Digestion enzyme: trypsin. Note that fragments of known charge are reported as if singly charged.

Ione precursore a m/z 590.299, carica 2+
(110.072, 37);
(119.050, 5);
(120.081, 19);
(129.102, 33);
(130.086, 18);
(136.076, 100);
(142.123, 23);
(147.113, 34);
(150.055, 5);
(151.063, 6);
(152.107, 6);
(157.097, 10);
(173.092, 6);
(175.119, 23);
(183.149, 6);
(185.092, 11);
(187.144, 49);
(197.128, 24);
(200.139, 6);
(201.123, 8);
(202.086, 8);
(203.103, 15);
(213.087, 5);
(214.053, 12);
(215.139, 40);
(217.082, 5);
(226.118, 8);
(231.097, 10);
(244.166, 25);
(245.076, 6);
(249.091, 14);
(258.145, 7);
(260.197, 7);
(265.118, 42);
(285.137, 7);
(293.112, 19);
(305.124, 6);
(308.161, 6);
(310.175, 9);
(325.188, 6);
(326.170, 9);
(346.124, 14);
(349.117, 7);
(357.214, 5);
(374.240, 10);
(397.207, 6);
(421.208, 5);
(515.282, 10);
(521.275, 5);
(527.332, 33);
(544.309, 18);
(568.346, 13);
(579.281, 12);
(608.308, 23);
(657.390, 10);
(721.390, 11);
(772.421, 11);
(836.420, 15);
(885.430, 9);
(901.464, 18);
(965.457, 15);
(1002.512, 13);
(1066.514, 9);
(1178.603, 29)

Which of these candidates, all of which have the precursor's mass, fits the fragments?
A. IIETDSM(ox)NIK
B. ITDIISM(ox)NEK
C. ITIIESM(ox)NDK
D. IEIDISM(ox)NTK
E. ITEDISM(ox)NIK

E
Matches (b and y ions) = 6 for A, 4 for B, 5 for C, 2 for D and 10 for E.

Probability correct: 99%
Fragment ions:
y1-H2O	129.102
y1-NH3	130.086
y1	147.113
a2	187.144
b2-H2O	197.128
b2	215.139
y2	260.197
b3-H2O	326.170
internal TED	346.124
internal SM(ox)N	349.117
y3-NH3	357.214
y3	374.240
y4	521.275
y5-CH4SO	544.309
y5	608.308
y6-CH4SO	657.390
y6	721.390
y7-CH4SO	772.421
y7	836.420
y8-CH4SO	901.464
y8	965.457
y9-CH4SO	1002.512
y9	1066.514